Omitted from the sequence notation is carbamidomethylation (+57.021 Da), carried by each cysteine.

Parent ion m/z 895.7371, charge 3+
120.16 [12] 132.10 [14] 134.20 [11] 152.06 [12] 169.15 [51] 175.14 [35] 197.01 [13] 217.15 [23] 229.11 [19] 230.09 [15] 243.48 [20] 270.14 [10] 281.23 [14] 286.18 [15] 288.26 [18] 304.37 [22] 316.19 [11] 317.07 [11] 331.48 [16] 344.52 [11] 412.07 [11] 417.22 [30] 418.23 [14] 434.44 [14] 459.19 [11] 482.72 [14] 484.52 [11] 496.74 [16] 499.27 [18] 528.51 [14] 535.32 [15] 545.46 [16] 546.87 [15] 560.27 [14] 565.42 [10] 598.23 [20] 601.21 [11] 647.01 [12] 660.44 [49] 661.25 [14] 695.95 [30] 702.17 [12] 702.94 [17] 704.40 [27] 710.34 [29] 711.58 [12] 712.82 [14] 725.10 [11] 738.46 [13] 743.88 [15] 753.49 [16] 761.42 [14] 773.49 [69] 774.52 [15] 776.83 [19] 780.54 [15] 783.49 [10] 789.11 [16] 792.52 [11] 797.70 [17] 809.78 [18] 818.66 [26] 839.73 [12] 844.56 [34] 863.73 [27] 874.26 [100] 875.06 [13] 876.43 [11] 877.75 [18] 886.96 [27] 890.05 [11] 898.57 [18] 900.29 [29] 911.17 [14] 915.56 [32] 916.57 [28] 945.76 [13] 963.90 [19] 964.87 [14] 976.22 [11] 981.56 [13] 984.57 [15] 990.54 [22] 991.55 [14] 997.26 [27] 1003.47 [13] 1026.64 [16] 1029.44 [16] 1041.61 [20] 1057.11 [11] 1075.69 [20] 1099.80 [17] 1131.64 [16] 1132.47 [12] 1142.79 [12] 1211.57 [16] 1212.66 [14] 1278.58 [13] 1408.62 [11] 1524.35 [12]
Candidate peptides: {"TENGNMGFEACPVFSEAALDQIER": 0.98}
Modifications: only the fixed ones
Formula: C113H173N31O41S2
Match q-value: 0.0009
Order not fixed by the main ion series: T1-G4, N5-C11, P12-V13, S15-E16
Fragment matches: y1+ 175.14, y2+ 304.37, y3+ 417.22, y4+ 545.46, y5+ 660.44, y6+ 773.49, y7+ 844.56, y8+ 915.56, y10+ 1131.64, y11+ 1278.58, y20++ 1142.79, b11+ 1211.57, y8-NH3+ 898.57, y9-H2O+ 1026.64, b5-NH3+ 499.27, b7+ or b13++ 704.40, precursor-H2O+++ 890.05, imm F 120.16, y5+ iso1 661.25, y6+ iso1 774.52, y10+ iso1 1132.47, b11+ iso1 1212.66

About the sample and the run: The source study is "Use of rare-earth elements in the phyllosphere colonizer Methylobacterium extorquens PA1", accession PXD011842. The sample is from Methylorubrum extorquens PA1. Experimental condition: strain: PA1; material: bacterial cells. The digestion used trypsin. Instrument and fragmentation method: Orbitrap Fusion, HCD. Fragments were measured at unit resolution, so match them within 0.5 m/z.